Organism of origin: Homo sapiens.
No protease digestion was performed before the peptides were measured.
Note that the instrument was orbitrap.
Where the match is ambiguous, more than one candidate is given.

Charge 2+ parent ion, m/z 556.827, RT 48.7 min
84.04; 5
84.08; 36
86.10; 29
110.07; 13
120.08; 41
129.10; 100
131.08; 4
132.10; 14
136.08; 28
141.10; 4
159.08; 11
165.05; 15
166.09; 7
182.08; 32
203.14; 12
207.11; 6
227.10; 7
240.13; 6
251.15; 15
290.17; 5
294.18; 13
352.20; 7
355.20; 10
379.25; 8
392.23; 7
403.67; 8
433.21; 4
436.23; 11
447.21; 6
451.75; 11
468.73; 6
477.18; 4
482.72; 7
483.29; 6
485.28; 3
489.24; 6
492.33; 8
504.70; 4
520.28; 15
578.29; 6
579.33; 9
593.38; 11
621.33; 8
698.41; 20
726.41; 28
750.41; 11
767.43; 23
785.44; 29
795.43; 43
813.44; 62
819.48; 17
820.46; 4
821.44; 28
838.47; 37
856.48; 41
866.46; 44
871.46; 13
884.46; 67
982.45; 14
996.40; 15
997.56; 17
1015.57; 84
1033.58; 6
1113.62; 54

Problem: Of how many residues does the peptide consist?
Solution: 9 amino acid residues.

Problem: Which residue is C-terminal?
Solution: F, phenylalanine.

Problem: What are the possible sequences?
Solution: KLHITPEKF 99%

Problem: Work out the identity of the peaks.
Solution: 166.09 = y1, 294.18 = y2, 520.28 = y4, 621.33 = y5, 436.23 = y7++, 379.25 = b3, 492.33 = b4, 593.38 = b5, 819.48 = b7, 84.04 = imm. E-H2O, 84.08 = imm. K-NH3, 86.10 = imm. L/I, 110.07 = imm. H, 120.08 = imm. F